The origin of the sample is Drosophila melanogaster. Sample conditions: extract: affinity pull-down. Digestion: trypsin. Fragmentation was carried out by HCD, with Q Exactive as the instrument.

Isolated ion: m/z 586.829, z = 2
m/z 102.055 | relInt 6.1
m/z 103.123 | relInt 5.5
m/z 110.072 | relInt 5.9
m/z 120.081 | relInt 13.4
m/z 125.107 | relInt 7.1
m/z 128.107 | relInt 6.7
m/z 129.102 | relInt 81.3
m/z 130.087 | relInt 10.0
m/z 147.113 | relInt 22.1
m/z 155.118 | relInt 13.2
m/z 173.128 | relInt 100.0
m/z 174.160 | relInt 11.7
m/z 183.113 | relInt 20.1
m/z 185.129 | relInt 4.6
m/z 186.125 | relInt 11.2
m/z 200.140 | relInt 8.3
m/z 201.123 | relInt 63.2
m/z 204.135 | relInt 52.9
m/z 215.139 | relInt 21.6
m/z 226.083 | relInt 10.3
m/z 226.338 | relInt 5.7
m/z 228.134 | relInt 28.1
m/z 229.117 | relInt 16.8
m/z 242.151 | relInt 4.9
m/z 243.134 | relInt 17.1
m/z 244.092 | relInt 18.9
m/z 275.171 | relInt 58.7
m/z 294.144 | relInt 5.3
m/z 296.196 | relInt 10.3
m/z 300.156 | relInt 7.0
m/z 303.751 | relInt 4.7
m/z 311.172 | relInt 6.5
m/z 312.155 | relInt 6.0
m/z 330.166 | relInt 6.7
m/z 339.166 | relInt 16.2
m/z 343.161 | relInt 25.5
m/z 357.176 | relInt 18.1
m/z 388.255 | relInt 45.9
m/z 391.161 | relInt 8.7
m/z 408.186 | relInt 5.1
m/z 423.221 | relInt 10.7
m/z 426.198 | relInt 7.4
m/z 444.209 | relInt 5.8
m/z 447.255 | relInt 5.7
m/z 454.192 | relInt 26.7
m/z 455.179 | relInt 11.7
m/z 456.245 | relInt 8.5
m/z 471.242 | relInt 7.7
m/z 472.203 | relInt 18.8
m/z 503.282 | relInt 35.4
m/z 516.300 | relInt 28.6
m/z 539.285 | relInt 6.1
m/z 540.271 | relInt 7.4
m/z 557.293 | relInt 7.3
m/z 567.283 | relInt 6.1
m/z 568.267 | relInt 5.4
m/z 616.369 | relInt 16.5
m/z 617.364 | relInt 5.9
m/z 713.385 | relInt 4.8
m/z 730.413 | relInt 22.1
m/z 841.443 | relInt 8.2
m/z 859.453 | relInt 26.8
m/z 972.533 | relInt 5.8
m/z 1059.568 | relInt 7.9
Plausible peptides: {"LSIENLDLAGK": "99%"}
Modified residues: none
Chemical formula: C51H89N13O18
Theoretical neutral mass: 1171.6449 Da
Share of listed intensity explained: 80%
Bond coverage: 10 of 10
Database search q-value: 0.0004
From protein: Phosphoglycerate kinase (Pgk, Q01604)
Location: 6-16
Organism: Drosophila melanogaster
Observed mass: 1171.643 Da
Residues whose order the peaks leave open: none
Ion assignments: 147.113 is y1; 204.135 is y2; 275.171 is y3; 388.255 is y4; 503.282 is y5; 616.369 is y6; 730.413 is y7; 859.453 is y8; 972.533 is y9; 1059.568 is y10; 201.123 is b2; 557.293 is b5; 129.102 is y1-H2O; 130.087 is y1-NH3; 186.125 is y2-H2O; 713.385 is y7-NH3; 841.443 is y8-H2O; 183.113 is b2-H2O; 296.196 is b3-H2O; 539.285 is b5-H2O; 540.271 is b5-NH3; 173.128 is a2; 185.129 is int LA; 200.140 is int NL-CO; 215.139 is int IE-CO; 226.083 is int EN-H2O; 228.134 is int NL; 229.117 is int LD; 242.151 is int LAG; 243.134 is int IE; 244.092 is int EN; 300.156 is int DLA; 312.155 is int SIE-H2O; 330.166 is int SIE; 339.166 is int IEN-H2O; 343.161 is int NLD; 357.176 is int IEN; 444.209 is int SIEN; 456.245 is int NLDL; 472.203 is int ENLD; 102.055 is E immonium